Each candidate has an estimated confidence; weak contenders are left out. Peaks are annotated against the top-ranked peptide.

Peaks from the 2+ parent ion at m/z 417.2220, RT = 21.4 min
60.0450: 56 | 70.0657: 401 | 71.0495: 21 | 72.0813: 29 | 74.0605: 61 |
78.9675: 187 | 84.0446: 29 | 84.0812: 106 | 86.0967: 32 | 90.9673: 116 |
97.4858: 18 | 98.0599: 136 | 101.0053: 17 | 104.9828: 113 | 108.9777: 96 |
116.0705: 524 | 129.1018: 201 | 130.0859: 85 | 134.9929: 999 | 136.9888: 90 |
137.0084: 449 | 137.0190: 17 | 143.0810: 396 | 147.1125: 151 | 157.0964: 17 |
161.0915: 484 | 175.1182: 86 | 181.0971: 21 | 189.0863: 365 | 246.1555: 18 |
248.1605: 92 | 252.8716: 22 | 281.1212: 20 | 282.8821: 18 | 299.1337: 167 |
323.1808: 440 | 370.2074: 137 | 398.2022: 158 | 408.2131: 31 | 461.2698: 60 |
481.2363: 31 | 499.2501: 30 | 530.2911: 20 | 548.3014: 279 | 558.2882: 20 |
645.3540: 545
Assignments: 147.1125 -> y1; 248.1605 -> y2; 461.2698 -> y4; 548.3014 -> y5; 645.3540 -> y6; 323.1808 -> y6²⁺; 189.0863 -> b2; 129.1018 -> y1-H2O; 130.0859 -> y1-NH3; 530.2911 -> y5-H2O; 60.0450 -> a1; 161.0915 -> a2; 408.2131 -> precursor-H2O²⁺; 281.1212 -> PSN-H2O internal; 299.1337 -> PSN internal; 398.2022 -> PSNV internal; 499.2501 -> PSNVT internal; 70.0657 -> imm P; 72.0813 -> imm V; 74.0605 -> imm T; 84.0812 -> imm K-NH3
What it could be:
1. STPSNVTK (very strong)
Explained intensity: 51%; Cleavages seen: 5 of 7; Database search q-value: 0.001; Order not shown by the fragments: S1-T2, N5-V6

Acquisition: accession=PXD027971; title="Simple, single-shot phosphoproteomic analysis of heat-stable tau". Species listed for the study: Macaca mulatta and Rattus norvegicus. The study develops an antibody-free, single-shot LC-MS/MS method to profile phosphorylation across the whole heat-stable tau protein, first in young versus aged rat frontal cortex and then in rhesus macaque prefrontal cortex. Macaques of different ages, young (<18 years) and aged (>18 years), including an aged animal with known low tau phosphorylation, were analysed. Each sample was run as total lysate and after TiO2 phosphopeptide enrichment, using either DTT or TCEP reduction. Sample conditions: material: dorsolateral prefrontal cortex; time: 28.6 years of age; age group: aged; extract: heat-stable fraction, total lysate (unenriched). Enzyme used for proteolysis: trypsin. Spectra were acquired on Q Exactive.